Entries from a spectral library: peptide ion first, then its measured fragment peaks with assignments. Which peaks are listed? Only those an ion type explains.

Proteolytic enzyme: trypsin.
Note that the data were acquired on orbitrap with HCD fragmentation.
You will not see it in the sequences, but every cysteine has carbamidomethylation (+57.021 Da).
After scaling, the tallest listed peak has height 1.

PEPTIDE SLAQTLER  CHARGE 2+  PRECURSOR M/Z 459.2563
m/z=101.071; I=0.03; assignment=Imm-Q
m/z=158.092; I=0.02; assignment=y1-NH3
m/z=173.128; I=1.00; assignment=a2
m/z=175.119; I=0.15; assignment=y1
m/z=200.103; I=0.05; assignment=internal AQ
m/z=201.123; I=0.29; assignment=b2
m/z=272.160; I=0.04; assignment=b3
m/z=287.134; I=0.02; assignment=y2-NH3
m/z=304.161; I=0.04; assignment=y2
m/z=314.673; I=0.01; assignment=y5-H2O²⁺
m/z=417.244; I=0.04; assignment=y3
m/z=518.291; I=0.21; assignment=y4
m/z=628.334; I=0.04; assignment=y5-H2O
m/z=629.324; I=0.06; assignment=y5-NH3
m/z=646.350; I=0.13; assignment=y5
m/z=699.372; I=0.01; assignment=y6-H2O
m/z=700.367; I=0.02; assignment=y6-NH3
m/z=717.386; I=0.54; assignment=y6
Assignment confidence: 99%

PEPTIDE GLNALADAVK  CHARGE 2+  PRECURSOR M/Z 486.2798
m/z=129.102; I=0.07; assignment=y1-H2O
m/z=130.086; I=0.09; assignment=y1-NH3
m/z=143.118; I=1.00; assignment=a2
m/z=147.113; I=0.17; assignment=y1
m/z=157.133; I=0.03; assignment=internal AL-CO
m/z=158.092; I=0.12; assignment=internal NA-CO
m/z=171.112; I=0.26; assignment=b2
m/z=185.127; I=0.04; assignment=internal AL
m/z=186.087; I=0.11; assignment=internal NA
m/z=187.071; I=0.04; assignment=internal AD
m/z=246.180; I=0.09; assignment=y2
m/z=258.108; I=0.11; assignment=internal ADA
m/z=285.155; I=0.13; assignment=b3
m/z=286.139; I=0.02; assignment=internal DAV
m/z=299.171; I=0.07; assignment=internal LNA
m/z=300.153; I=0.05; assignment=internal LAD
m/z=317.218; I=0.15; assignment=y3
m/z=356.193; I=0.05; assignment=b4
m/z=357.175; I=0.04; assignment=internal ADAV
m/z=371.192; I=0.08; assignment=internal ALAD
m/z=432.245; I=0.09; assignment=y4
m/z=503.282; I=0.26; assignment=y5
m/z=616.366; I=0.22; assignment=y6
m/z=687.402; I=0.12; assignment=y7
m/z=784.418; I=0.06; assignment=y8-NH3
m/z=801.446; I=0.17; assignment=y8
Assignment confidence: 99%

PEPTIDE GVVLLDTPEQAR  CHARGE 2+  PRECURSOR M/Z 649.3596
m/z=129.102; I=0.57; assignment=a2
m/z=157.097; I=0.17; assignment=b2
m/z=175.118; I=0.13; assignment=y1
m/z=185.165; I=0.23; assignment=internal VL-CO
m/z=199.181; I=0.12; assignment=internal LL-CO
m/z=213.160; I=0.21; assignment=internal VL
m/z=227.176; I=0.14; assignment=internal LL
m/z=256.165; I=0.86; assignment=b3
m/z=369.248; I=0.25; assignment=b4
m/z=600.311; I=0.34; assignment=y5
m/z=701.356; I=0.60; assignment=y6
m/z=798.375; I=0.16; assignment=y7-H2O
m/z=816.383; I=0.99; assignment=y7
m/z=929.473; I=1.00; assignment=y8
m/z=1042.550; I=0.43; assignment=y9
Assignment confidence: 99%

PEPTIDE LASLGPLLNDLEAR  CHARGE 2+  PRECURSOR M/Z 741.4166
m/z=157.134; I=0.12; assignment=a2
m/z=171.113; I=0.11; assignment=internal LG
m/z=173.129; I=0.11; assignment=internal SL-CO
m/z=175.119; I=0.12; assignment=y1
m/z=185.128; I=0.23; assignment=b2
m/z=201.124; I=0.11; assignment=internal SL
m/z=246.156; I=0.10; assignment=y2
m/z=254.151; I=0.26; assignment=b3-H2O
m/z=272.161; I=0.34; assignment=b3
m/z=488.283; I=0.12; assignment=y4
m/z=520.788; I=0.35; assignment=y9²⁺
m/z=549.299; I=0.21; assignment=y10²⁺
m/z=717.352; I=0.36; assignment=y6
m/z=830.435; I=0.33; assignment=y7
m/z=1040.572; I=0.90; assignment=y9
m/z=1097.595; I=1.00; assignment=y10
m/z=1210.670; I=0.11; assignment=y11
m/z=1297.696; I=0.12; assignment=y12
Assignment confidence: 99%